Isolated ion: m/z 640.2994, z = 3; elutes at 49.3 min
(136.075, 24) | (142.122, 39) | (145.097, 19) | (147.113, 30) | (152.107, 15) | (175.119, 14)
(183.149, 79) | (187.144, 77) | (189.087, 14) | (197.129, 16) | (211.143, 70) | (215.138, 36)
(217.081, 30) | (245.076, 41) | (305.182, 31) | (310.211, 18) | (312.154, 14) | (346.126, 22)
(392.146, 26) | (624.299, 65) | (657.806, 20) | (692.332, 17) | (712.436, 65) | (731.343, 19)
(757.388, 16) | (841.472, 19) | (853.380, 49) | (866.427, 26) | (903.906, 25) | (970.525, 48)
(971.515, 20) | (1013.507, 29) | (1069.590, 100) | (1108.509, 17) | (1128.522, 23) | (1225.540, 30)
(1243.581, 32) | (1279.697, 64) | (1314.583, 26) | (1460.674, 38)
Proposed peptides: {"LTDEFANDFNKGFDSAK": "99%"}
Calculated monoisotopic mass: 1917.8745 Da | Precursor mass error: +1.0 ppm | Intensity explained: 34% | Backbone bonds with an ion: 8 of 16 | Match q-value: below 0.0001 | Source protein: Heat shock protein 60 (SMACR_02337, A0A8S8ZTK5) | Protein positions: 494-510 | Protein's organism: Sordaria macrospora | Observed mass: 1917.876 Da
Matched peaks: [(147.113, "y1"), (187.144, "a2"), (197.129, "b2-H2O"), (215.138, "b2"), (305.182, "y3"), (312.154, "b3-H2O"), (346.126, "int TDE"), (392.146, "int DEF"), (624.299, "y6"), (866.427, "y8"), (1013.507, "y9"), (1128.522, "y10"), (1225.540, "y11-NH3"), (1460.674, "y13")]

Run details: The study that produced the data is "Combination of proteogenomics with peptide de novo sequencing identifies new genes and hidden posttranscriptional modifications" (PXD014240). Origin (species): Sordaria macrospora. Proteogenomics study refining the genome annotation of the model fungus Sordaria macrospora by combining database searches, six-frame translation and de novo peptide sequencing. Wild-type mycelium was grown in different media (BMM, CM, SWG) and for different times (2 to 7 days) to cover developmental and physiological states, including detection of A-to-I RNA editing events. Proteolysis: trypsin.